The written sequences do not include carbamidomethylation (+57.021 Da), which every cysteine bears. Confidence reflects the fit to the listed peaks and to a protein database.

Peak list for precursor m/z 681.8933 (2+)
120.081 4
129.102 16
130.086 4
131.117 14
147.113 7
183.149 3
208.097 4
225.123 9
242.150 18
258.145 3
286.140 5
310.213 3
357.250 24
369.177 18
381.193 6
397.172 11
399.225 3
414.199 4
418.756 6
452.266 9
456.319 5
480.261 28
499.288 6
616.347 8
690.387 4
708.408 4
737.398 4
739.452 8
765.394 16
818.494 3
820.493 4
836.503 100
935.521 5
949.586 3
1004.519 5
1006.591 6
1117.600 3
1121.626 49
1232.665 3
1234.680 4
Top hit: KLWDFSINLVK 90%
Chemical formula: C66H103N15O16; Monoisotopic mass: 1361.7707 Da; Mass error: +1.0 ppm; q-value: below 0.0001; Observed mass: 1361.772 Da; Order not fixed by the main ion series: L2-W3, F5-N8
Identified fragments: 129.102 (y1-H2O+), 147.113 (y1+), 935.521 (y8+), 1004.519 (b8+), 820.493 (y7+), 120.081 (immonium F), 130.086 (y1-NH3+), 1234.680 (y10+), 1117.600 (b9+)

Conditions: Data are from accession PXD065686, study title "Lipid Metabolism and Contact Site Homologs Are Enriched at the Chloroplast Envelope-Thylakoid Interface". Species sampled: Lathyrus oleraceus. Recorded for this sample: material: chloroplast membrane fraction; extract: sucrose gradient membrane fraction, in-gel tryptic digest. The proteins underwent trypsin digestion. Mass spectrometer: Orbitrap Eclipse.